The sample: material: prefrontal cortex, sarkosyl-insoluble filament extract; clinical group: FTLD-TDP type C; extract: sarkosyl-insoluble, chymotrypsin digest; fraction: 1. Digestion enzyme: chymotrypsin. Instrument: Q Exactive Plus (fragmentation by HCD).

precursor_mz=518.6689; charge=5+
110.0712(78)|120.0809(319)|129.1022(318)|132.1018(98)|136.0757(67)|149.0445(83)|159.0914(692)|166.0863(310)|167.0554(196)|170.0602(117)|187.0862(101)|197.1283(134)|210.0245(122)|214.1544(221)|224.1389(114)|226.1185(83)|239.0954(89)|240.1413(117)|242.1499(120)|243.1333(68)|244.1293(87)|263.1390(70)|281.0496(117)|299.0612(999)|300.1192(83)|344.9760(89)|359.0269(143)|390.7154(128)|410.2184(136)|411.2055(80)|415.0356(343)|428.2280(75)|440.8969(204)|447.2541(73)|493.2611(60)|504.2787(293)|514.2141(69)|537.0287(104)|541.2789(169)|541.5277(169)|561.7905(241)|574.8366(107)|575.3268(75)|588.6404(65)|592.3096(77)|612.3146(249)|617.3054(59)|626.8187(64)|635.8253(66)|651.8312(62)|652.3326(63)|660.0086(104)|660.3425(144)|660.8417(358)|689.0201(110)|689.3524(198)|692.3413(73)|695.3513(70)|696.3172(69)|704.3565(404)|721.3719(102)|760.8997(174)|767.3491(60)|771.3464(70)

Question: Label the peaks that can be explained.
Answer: {"159.09": "imm. W", "704.36": "y13++", "660.84": "y12++", "504.28": "y9++", "612.31": "b5+", "561.79": "y10++", "214.15": "a2+", "440.90": "y12+++", "689.35": "y19+++ 13C", "760.90": "y14++", "660.34": "y18+++ 13C", "410.22": "b3-H2O+", "390.72": "y7++", "242.15": "b2+", "224.14": "b2-H2O+", "689.02": "y19+++", "660.01": "y18+++", "721.37": "y20+++", "244.13": "DK internal", "300.12": "PSD internal", "411.21": "b3-NH3+", "110.07": "imm. H", "428.23": "b3+", "447.25": "y8++", "695.35": "y13-H2O++", "514.21": "PSDVD internal", "588.64": "y16+++", "626.82": "b11-NH3++", "652.33": "y12-NH3++", "651.83": "y12-H2O++"}

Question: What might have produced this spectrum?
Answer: QLWPSDVDKLSPTDNLPRGSRAH
Match confidence: 0.99

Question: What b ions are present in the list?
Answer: b2, b3 and b5.